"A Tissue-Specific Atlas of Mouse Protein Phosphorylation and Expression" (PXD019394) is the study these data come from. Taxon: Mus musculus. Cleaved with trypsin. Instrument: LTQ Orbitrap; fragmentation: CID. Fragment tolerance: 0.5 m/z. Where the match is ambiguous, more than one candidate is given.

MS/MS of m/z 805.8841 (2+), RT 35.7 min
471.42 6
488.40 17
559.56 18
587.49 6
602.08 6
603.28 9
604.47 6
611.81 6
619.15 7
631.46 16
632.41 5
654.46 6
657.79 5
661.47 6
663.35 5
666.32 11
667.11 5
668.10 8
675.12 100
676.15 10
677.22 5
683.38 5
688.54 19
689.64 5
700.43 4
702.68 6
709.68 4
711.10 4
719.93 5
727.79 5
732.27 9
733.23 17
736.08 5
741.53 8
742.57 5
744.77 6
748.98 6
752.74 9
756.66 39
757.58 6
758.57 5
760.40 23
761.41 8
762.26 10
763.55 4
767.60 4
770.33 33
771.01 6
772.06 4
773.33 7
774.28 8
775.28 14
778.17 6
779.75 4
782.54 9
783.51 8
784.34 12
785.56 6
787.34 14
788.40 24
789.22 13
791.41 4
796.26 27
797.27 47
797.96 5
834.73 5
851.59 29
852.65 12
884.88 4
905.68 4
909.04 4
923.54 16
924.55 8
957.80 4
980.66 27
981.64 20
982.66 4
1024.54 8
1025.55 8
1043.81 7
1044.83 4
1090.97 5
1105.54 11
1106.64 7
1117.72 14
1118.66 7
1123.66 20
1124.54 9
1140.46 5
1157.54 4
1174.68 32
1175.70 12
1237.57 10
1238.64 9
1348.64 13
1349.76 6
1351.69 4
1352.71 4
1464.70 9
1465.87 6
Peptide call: VYC[Propionamide]GHEYTVNNLK
Estimated probability: 0.90
Other contenders: none
Modifications: propionamide on C3; Bonds covered: 12 of 12; Source protein: Hydroxyacylglutathione hydrolase, mitochondrial (Hagh, Q99KB8); Residues: 218-230; Organism: Mus musculus; Measured neutral mass: 1609.754 Da; Residues the ladder does not order: none
Peak identities:
* 471.42 = y4-NH3
* 488.40 = y4
* 559.56 = y9^2
* 587.49 = y5
* 631.46 = b5
* 632.41 = b5 isotope
* 675.12 = y11^2
* 688.54 = y6
* 689.64 = y6 isotope
* 756.66 = y12^2
* 760.40 = b6
* 761.41 = b6 isotope
* 797.27 = parent-H2O^2
* 851.59 = y7
* 852.65 = y7 isotope
* 923.54 = b7
* 924.55 = b7 isotope
* 980.66 = y8
* 981.64 = y8 isotope
* 1024.54 = b8
* 1105.54 = b9-H2O
* 1106.64 = b9-H2O isotope
* 1117.72 = y9
* 1118.66 = y9 isotope
* 1123.66 = b9
* 1124.54 = b9 isotope
* 1174.68 = y10
* 1175.70 = y10 isotope
* 1237.57 = b10
* 1238.64 = b10 isotope
* 1348.64 = y11
* 1349.76 = y11 isotope
* 1351.69 = b11
* 1352.71 = b11 isotope
* 1464.70 = b12
* 1465.87 = b12 isotope